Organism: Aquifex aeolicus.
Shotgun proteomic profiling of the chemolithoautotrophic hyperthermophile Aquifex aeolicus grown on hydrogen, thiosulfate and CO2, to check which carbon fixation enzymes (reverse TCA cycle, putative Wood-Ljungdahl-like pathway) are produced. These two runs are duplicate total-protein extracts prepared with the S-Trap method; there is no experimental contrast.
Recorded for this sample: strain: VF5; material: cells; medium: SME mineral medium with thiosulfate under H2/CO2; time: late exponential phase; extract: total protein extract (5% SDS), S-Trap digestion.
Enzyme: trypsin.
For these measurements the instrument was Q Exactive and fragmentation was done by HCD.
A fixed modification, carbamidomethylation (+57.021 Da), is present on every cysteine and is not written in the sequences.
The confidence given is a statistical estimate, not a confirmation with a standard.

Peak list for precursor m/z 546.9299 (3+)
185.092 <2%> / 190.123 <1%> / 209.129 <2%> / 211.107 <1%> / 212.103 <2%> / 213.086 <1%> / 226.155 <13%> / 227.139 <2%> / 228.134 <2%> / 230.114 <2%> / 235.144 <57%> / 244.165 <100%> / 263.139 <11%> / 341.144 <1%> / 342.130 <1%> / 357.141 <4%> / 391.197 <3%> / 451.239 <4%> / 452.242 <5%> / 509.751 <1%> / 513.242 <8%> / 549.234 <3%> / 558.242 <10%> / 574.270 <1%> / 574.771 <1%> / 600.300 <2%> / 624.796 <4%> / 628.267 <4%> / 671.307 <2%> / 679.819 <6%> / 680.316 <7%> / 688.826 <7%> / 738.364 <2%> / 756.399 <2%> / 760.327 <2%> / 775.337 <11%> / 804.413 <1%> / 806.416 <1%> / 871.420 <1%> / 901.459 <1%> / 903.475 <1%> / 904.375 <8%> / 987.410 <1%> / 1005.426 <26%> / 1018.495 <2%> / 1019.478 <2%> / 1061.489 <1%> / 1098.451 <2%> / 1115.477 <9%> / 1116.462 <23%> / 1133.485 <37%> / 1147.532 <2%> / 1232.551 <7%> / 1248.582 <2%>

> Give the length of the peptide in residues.
The peptide has 14 residues.

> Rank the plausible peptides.
YVQTEFDRPGSDPK
Posterior probability: 99%

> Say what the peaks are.
185.092: DP-28 internal | 212.103: QT-18 internal | 213.086: DP internal | 226.155: y2-18 | 227.139: y2-17 | 228.134: VQ internal | 230.114: QT internal | 235.144: a2 | 244.165: y2 | 263.139: b2 | 357.141: PGSD internal | 391.197: b3 | 509.751: y9(2+) | 574.270: y10(2+) | 574.771: y10(2+) isotope | 600.300: y6 | 624.796: y11(2+) | 679.819: y12-18(2+) | 680.316: y12-17(2+) | 688.826: y12(2+) | 738.364: y13(2+) | 756.399: y7 | 871.420: y8 | 1018.495: y9 | 1147.532: y10 | 1248.582: y11

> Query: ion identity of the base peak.
The signal at m/z 244.165 corresponds to y2, namely the last 2 residues (PK), charge 1+.

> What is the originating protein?
Porin (aq_1862, O67714), residues 321 to 334.